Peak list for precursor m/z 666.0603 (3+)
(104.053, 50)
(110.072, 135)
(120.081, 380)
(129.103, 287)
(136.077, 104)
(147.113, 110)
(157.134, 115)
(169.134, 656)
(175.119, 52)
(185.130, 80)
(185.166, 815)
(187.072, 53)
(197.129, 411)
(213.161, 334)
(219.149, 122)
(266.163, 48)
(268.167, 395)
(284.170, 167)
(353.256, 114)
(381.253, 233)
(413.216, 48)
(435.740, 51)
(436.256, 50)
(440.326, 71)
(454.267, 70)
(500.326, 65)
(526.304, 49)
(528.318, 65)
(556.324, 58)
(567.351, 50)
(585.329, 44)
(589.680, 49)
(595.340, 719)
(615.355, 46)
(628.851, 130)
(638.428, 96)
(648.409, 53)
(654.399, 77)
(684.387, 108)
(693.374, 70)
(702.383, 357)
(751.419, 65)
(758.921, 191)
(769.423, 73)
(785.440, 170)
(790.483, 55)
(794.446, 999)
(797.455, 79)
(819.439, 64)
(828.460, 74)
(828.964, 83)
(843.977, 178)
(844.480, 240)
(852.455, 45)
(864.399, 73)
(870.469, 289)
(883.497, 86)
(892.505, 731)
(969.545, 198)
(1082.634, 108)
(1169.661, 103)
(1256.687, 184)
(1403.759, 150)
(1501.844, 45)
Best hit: VLPVALFSSLVTDKLEHK
Posterior probability: 0.99
Molecular formula: C93H154N22O26
Precursor mass error: +9.3 ppm
Intensity explained: 85%
Cleavages seen: 16 of 17
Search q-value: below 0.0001
Protein: Chemotaxis protein CheV (cheV-2, Q72EC6)
Measured neutral mass: 1995.159 Da
Order taken from the database: V1-L2
Fragment ions: immonium H = 110.072, immonium F = 120.081, y(1)-H2O = 129.103, y(1) = 147.113, int AL-CO = 157.134, int PV-CO = 169.134, int AL = 185.130, a(2) = 185.166, int PV = 197.129, b(2) = 213.161, y(2)-H2O = 266.163, int PVA = 268.167, y(2) = 284.170, int LPVA = 381.253, y(3) = 413.216, y(7)^2+ = 435.740, y(4) = 526.304, int PVALF = 528.318, y(10)^2+ = 585.329, y(16)^3+ = 595.340, int PVALFS = 615.355, y(11)^2+ = 628.851, y(5) = 654.399, y(12)-H2O^2+ = 693.374, y(12)^2+ = 702.383, y(6)-H2O = 751.419, y(13)^2+ = 758.921, y(6) = 769.423, y(14)-H2O^2+ = 785.440, y(14)^2+ = 794.446, y(15)^2+ = 843.977, y(15)^2+ 13C = 844.480, y(7)-H2O = 852.455, y(7) = 870.469, y(16)-H2O^2+ = 883.497, y(16)^2+ = 892.505, y(8) = 969.545, y(9) = 1082.634, y(10) = 1169.661, y(11) = 1256.687, y(12) = 1403.759

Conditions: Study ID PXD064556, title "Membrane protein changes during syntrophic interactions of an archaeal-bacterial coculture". The study covers Nitratidesulfovibrio vulgaris str. Hildenborough and Methanococcus maripaludis S2. Digested with trypsin. Mass spectrometer: Orbitrap Exploris 480. Fragmentation method: HCD.